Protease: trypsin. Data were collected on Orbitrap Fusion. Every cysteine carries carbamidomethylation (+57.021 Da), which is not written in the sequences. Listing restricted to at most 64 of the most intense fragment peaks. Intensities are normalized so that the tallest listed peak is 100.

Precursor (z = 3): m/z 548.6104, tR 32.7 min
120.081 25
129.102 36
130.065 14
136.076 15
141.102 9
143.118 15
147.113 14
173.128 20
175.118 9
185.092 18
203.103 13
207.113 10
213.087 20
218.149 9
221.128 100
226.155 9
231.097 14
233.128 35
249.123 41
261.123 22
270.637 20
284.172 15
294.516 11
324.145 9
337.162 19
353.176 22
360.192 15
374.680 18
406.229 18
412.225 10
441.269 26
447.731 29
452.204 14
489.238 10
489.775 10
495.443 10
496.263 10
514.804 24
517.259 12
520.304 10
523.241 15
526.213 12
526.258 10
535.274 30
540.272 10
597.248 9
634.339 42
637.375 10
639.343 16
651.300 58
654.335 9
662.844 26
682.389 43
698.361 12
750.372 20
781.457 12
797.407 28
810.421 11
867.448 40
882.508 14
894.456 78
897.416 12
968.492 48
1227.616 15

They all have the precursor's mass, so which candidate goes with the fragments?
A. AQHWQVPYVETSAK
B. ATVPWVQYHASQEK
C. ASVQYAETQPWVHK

A, sequence AQHWQVPYVETSAK. The b and y ions that match come to 13 for A, 1 for B and 2 for C.

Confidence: almost certain
Ions assigned: 147.113 -> y1, 218.149 -> y2, 406.229 -> y4, 535.274 -> y5, 634.339 -> y6, 797.407 -> y7, 894.456 -> y8, 447.731 -> y8^2, 654.335 -> y11^2, 337.162 -> b3, 523.241 -> b4, 651.300 -> b5, 750.372 -> b6, 129.102 -> y1-H2O, 517.259 -> y5-H2O, 360.192 -> int(VPY), 452.204 -> int(QHW), 489.238 -> int(PYVE), 136.076 -> imm. Y